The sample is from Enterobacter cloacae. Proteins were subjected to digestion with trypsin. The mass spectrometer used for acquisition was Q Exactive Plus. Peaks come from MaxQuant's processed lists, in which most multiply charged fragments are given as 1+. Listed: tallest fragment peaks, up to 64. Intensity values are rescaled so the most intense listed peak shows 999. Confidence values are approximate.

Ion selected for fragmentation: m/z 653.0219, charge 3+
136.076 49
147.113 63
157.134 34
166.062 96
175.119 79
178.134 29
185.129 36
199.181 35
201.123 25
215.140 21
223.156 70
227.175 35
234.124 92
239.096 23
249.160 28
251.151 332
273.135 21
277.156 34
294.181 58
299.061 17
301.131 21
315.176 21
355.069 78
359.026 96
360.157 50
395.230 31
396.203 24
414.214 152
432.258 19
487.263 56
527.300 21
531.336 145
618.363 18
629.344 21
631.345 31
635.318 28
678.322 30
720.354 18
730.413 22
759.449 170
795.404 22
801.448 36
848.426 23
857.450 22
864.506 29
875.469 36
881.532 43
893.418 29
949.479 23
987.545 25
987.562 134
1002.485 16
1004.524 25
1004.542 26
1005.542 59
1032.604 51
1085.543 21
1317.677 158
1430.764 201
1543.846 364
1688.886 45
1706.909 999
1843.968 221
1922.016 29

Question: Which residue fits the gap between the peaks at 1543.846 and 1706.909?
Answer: Peak-to-peak difference 163.063; matches tyrosine (Y), residue mass 163.063.

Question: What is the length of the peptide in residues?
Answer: Number of residues: 16.

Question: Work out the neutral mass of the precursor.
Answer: With 1.00728 as the proton mass, (m/z − 1.00728) × 3 = 1956.044 Da.

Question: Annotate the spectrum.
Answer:
m/z 1706.909: y14
m/z 1543.846: y13
m/z 251.151: b2
m/z 1843.968: y15
m/z 1430.764: y12
m/z 759.449: y6
m/z 1317.677: y11
m/z 414.214: b3
m/z 531.336: y4
m/z 987.562: y8
m/z 175.119: y1
m/z 223.156: a2
m/z 136.076: imm Y
m/z 1688.886: y14-H2O
m/z 227.175: LL internal
m/z 199.181: LL-CO internal
m/z 277.156: YL internal
m/z 249.160: YL-CO internal
m/z 201.123: LS internal
m/z 396.203: b3-H2O
m/z 857.450: y7-NH3
m/z 315.176: y5-NH3²⁺
m/z 527.300: b4
m/z 301.131: HY internal
m/z 629.344: y5-NH3
m/z 273.135: HY-CO internal

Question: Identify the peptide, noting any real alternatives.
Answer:
* LHYLLSQDLDIDSIRR (very strong, 99%)

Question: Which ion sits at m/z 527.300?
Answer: Assignment for m/z 527.300: b4, i.e. the first 4 residues (LHYL), charge 1+.